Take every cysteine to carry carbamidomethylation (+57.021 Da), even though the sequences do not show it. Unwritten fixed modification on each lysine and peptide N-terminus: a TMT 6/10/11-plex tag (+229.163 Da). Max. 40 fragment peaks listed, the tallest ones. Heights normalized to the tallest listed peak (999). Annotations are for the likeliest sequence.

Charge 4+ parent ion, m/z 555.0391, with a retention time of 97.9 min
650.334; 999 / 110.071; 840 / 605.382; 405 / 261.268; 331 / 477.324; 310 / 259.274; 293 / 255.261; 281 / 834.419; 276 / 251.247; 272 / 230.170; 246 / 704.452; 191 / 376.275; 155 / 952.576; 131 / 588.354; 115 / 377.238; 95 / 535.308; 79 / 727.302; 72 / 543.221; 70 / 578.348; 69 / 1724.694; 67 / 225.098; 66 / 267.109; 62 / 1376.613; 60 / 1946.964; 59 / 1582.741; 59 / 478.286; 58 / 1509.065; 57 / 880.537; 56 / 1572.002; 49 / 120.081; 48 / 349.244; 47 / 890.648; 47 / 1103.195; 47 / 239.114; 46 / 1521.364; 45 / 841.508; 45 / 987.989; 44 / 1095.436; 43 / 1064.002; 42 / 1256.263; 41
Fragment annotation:
650.334 b4
110.071 immonium H
605.382 y3
477.324 y2
834.419 b6
230.170 whole tag
704.452 y4
376.275 y1
588.354 y3-NH3
377.238 b1
535.308 b3
727.302 internal-PSHEFE
543.221 internal-HEFE
225.098 internal-SH
267.109 internal-HE
478.286 b2
120.081 immonium F
349.244 a1
239.114 internal-HE-CO
841.508 y5
Peptide candidates:
1) FTGDPSHEFEHVQTK (prob. 99%)
Modifications: only the fixed ones
Chemical formula: C94[13C]8H151N23[15N]2O30
Calculated mass: 2216.1268 Da
Explained intensity: 67%
Cleavages seen: 10 of 14
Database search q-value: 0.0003
Species: Mytilus galloprovincialis
Observed mass: 2216.127 Da

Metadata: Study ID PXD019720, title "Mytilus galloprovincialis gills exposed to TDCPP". Organism of origin: Mytilus galloprovincialis. Sample conditions: run type: fraction series; material: gills; mixed conditions: control, solvent control (acetone) and TDCPP 10 µg/L at 7 and 28 days; extract: high pH reversed-phase peptide fraction; fraction: fraction 4. Cleaved with trypsin. Spectra were acquired on LTQ Orbitrap Elite.